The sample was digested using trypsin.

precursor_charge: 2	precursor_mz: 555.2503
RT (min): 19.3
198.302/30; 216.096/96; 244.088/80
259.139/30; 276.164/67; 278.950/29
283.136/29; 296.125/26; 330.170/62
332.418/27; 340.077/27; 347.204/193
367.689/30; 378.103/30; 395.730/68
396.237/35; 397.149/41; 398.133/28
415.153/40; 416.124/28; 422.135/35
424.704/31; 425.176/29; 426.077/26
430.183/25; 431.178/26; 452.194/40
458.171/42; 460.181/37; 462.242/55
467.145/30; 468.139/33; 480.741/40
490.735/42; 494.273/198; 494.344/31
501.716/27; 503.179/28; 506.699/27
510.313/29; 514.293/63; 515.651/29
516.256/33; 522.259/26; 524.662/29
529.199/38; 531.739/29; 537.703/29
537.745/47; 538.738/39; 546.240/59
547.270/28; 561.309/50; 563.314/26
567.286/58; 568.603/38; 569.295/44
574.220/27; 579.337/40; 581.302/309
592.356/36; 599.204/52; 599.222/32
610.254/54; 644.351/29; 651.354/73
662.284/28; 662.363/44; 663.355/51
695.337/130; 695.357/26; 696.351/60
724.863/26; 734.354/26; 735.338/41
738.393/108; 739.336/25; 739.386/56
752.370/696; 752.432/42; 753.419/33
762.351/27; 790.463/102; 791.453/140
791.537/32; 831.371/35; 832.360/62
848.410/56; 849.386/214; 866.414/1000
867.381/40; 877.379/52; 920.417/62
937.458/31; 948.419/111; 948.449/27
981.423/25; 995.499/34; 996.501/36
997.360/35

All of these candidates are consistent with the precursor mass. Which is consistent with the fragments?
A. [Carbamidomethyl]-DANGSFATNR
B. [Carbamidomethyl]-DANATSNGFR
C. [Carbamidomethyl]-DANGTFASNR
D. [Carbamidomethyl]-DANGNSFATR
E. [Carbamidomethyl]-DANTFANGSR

[Carbamidomethyl]-DANGNSFATR, candidate D.

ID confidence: probable
Competing matches: D[Carbamidomethyl]ANGNSFATR - unlikely
Peak annotations, taking the likeliest candidate:
216.096 → a_2
244.088 → b_2
259.139 → y_2-NH3
276.164 → y_2
347.204 → y_3
367.689 → y_7-H2O(2+)
397.149 → b_4-H2O
398.133 → b_4-NH3
415.153 → b_4
424.704 → y_8-H2O(2+)
494.273 → y_4
529.199 → b_5
546.240 → precursor-H2O(2+)
581.302 → y_5
599.204 → b_6-NH3
695.357 → y_6
734.354 → y_7-H2O
735.338 → y_7-NH3
752.370 → y_7
848.410 → y_8-H2O
849.386 → y_8-NH3
866.414 → y_8
920.417 → y_9-NH3
937.458 → y_9